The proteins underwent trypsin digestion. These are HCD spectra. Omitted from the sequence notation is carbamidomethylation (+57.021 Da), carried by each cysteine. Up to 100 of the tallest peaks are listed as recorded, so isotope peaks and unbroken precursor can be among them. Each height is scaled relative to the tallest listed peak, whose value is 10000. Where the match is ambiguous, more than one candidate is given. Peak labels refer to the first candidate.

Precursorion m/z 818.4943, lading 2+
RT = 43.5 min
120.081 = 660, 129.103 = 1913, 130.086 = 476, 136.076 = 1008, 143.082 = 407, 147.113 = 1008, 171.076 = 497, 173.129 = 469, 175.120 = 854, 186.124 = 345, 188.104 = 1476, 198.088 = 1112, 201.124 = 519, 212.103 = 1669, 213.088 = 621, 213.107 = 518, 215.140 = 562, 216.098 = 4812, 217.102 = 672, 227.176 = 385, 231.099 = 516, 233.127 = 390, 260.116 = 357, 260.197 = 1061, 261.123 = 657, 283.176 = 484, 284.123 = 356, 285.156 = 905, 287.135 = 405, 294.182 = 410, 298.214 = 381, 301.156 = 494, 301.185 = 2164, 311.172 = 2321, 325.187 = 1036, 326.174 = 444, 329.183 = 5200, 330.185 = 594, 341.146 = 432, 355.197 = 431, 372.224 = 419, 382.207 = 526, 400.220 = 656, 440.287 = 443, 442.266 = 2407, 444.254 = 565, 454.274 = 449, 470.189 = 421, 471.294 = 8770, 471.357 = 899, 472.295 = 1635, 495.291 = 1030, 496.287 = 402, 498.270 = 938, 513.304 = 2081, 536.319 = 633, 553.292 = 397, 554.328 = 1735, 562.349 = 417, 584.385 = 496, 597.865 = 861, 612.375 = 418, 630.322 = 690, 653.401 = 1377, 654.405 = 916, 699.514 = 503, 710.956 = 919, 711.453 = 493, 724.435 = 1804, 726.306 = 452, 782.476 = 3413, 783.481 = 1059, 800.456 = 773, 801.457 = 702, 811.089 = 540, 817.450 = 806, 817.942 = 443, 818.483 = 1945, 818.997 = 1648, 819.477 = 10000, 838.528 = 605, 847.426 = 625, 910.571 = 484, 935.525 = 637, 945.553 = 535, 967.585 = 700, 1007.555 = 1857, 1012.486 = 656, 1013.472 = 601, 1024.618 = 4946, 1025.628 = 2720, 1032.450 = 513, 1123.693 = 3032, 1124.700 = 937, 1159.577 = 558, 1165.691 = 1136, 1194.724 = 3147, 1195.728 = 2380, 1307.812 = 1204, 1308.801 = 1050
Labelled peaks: 147.113 (y1 +K); 260.197 (y2 +I); 471.294 (y4 +PN); 584.385 (y5 +I); 782.476 (y7 +PT); 910.571 (y8 +K); 967.585 (y9 +G); 1024.618 (y10 +G); 1123.693 (y11 +V); 562.349 (y11 2+); 1194.724 (y12 +A); 597.865 (y12 2+); 1307.812 (y13 +I); 710.956 (y14 2+ +L); 216.098 (b2 +NT); 329.183 (b3 +L); 442.266 (b4 +I); 513.304 (b5 +A); 612.375 (b6 +V); 1165.691 (b12); 129.103 (y1-H2O); 130.086 (y1-NH3); 454.274 (y4-NH3); 198.088 (b2-H2O); 311.172 (b3-H2O); 495.291 (b5-H2O); 188.104 (a2); 301.185 (a3); 186.124 (int. GK); 212.103 (int. PN); 215.140 (int. TL); 227.176 (int. LI); 283.176 (int. GKP); 285.156 (int. AVGG); 298.214 (int. LIA); 325.187 (int. IPN); 440.287 (int. KPTI); 213.107 (int. PN 13C); 217.102 (b2 13C); 330.185 (b3 13C); 472.295 (y4 13C); 711.453 (y14 2+ 13C); 783.481 (y7 13C); 1025.628 (y10 13C); 1124.700 (y11 13C); 1195.728 (y12 13C)
Top hit: NTLIAVGGKPTIPNIK
Match confidence: 99%
Modifications: none; Formula: C74H130N20O21; Explained intensity: 61%; Backbone bonds with an ion: 12 of 15; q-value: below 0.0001; Observed mass: 1634.974 Da